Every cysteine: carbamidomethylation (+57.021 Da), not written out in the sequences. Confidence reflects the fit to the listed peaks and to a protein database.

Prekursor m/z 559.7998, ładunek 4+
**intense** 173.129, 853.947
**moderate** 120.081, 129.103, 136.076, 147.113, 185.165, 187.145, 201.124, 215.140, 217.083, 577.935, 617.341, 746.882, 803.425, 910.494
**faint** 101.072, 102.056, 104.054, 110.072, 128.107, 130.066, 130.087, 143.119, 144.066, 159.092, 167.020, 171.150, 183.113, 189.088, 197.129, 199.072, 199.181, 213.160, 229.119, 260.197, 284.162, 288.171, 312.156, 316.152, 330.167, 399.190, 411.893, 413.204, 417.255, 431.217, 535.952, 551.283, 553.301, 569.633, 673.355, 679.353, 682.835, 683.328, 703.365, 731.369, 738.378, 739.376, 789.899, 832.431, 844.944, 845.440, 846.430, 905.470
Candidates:
1. SLDTITLSGDERDFGRLNVK (confidence 99%)
Modifications: none
Monoisotopic mass: 2235.1495 Da
Intensity explained: 77%
Precursor neutral mass: 2235.170 Da
Residues the ladder does not order: S1-L2, G9-D10, E11-D13, F14-V19
Matched peaks: imm. E 102.06, imm. F 120.08, y1-H2O 129.10, y1-NH3 130.09, y1 147.11, a2 173.13, b2-H2O 183.11, int. TI-CO 187.15, int. DT-CO 189.09, int. TI-H2O 197.13, int. DT-H2O 199.07, b2 201.12, int. TI 215.14, int. DT 217.08, int. LD 229.12, int. LDT-H2O 312.16, b3 316.15, int. LDT 330.17, b4-H2O 399.19, y10+++ 411.89, y7++ 417.26, int. DTIT 431.22, y14+++ 535.95, y15+++ 569.63, y10++ 617.34, y18+++ 679.35, y12++ 703.37, y13++ 746.88, y14++ 803.43, y15-H2O++ 844.94, y15-NH3++ 845.44, y15++ 853.95, y16++ 910.49

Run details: The sample was sourced from Homo sapiens. The sample: material: colorectal tissue, microdissected cells (FFPE); clinical group: normal mucosa. Digested with trypsin. The fragmentation method was HCD.